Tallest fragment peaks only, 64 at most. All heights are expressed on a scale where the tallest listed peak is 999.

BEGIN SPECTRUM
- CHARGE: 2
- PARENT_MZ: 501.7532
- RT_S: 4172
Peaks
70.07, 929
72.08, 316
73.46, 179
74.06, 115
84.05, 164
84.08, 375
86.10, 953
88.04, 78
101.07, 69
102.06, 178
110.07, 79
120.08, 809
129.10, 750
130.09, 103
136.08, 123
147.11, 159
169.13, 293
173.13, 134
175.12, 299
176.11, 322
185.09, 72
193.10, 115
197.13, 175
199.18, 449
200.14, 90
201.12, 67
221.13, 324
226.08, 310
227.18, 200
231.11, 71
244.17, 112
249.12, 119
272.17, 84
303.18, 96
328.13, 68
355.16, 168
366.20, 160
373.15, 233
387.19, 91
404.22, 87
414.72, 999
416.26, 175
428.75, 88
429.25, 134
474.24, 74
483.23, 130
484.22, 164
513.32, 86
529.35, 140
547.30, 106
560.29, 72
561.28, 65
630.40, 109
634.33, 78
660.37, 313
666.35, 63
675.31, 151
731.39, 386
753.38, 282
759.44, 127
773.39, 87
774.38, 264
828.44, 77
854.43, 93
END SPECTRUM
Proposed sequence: SSPPSPQFR
Conf.: 0.90
Elemental formula: C44H67N13O14; Calculated mass: 1001.4930 Da; Bonds covered: 5 of 8; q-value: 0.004; Observed mass: 1001.492 Da
Annotation: 70.07 imm. P, 84.05 imm. Q-17, 101.07 imm. Q, 120.08 imm. F, 175.12 y1, 366.20 y6(2+), 414.72 y7(2+), 547.30 y4, 634.33 y5, 731.39 y6, 828.44 y7

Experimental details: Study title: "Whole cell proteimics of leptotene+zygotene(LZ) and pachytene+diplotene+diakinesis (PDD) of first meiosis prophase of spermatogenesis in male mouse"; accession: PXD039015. The sample originates from Mus musculus. Protease for the digest: trypsin. Precursors were fragmented using HCD; instrument: Q Exactive Plus.